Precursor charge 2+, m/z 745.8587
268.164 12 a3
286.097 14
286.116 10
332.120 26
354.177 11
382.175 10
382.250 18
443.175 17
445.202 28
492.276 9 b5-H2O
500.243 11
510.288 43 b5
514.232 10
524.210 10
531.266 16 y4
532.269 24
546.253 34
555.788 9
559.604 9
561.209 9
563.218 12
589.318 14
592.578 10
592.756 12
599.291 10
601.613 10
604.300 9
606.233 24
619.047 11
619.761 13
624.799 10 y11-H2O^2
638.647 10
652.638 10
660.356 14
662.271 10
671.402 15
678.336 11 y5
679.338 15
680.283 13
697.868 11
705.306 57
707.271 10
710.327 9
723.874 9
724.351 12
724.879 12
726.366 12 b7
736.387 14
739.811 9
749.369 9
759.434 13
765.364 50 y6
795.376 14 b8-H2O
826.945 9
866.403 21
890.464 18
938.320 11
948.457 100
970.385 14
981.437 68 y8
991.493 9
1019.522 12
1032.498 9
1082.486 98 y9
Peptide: (-17.03)-QLAITDTSFQMPR
Chance of being right: 99%
Modified residues: cyclisation to pyroglutamate on the N-terminus
Monoisotopic mass: 1489.7235 Da
Explained intensity: 29%
Residues the ladder does not order: Q1-I4, D6-T7, Q10-R13

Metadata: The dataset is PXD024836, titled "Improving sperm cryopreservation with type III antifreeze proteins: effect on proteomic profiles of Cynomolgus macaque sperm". Conditions of this sample: organism: Macaca fascicularis; material: sperm. For digestion, trypsin was used. Spectra from timsTOF Pro.